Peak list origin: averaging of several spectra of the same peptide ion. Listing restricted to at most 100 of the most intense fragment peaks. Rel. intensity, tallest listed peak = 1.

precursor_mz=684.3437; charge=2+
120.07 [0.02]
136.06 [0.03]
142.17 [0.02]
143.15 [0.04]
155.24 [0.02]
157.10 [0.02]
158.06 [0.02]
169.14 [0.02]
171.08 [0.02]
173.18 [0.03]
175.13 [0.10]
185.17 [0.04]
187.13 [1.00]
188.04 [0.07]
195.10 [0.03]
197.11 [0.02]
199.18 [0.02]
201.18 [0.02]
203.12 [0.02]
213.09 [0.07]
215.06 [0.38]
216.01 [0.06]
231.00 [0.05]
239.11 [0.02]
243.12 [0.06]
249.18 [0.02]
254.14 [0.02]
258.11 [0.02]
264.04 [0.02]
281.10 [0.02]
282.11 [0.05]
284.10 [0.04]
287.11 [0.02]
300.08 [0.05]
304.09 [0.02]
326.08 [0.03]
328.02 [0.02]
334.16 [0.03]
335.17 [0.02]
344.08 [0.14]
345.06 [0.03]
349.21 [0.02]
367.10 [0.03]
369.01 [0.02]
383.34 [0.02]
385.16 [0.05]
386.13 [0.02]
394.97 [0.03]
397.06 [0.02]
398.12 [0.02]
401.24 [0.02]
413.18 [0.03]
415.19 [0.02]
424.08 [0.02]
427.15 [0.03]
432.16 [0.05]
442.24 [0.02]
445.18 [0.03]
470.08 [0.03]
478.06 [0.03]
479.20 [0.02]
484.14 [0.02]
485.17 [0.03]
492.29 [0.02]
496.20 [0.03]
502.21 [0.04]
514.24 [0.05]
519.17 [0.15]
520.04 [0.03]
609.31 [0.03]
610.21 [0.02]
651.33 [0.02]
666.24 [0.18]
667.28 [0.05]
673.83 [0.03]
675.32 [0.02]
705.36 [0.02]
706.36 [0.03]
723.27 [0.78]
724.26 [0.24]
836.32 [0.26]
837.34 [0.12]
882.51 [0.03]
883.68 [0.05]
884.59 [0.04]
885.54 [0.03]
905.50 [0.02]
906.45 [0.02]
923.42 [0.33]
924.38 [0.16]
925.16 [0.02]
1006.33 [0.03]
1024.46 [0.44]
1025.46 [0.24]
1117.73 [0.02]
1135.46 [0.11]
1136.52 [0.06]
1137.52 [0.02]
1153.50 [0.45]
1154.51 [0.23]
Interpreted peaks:
- F immonium, 120.07
- y1-NH3+, 158.06
- y1+, 175.13
- a2+, 187.13
- b2+, 215.06
- y2-NH3+, 287.11
- y2+, 304.09
- b3-H2O+, 326.08
- b3+, 344.08
- y3-NH3+, 415.19
- b4-H2O+, 427.15
- y3+, 432.16
- b4+, 445.18
- y4-NH3+, 502.21
- b5-H2O+, 514.24
- y4+, 519.17
- y4+ 13C, 520.04
- y5+, 666.24
- y5+ 13C, 667.28
- y6+, 723.27
- y6+ 13C, 724.26
- y7+, 836.32
- y7+ 13C, 837.34
- y8-NH3+, 906.45
- y8+, 923.42
- y8+ 13C, 924.38
- y9+, 1024.46
- y9+ 13C, 1025.46
- y10-H2O+, 1135.46
- y10+, 1153.50
- y10+ 13C, 1154.51
Sequences that fit: {"TLETSIGFSQER": 0.99}
Monoisotopic mass: 1366.6729 Da; Matched intensity: 75%; Backbone bonds with an ion: 10 of 11

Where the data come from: This sample is of Zea mays origin. Frag. method: HCD. Fragment masses are of low resolution, good to about 0.5 m/z.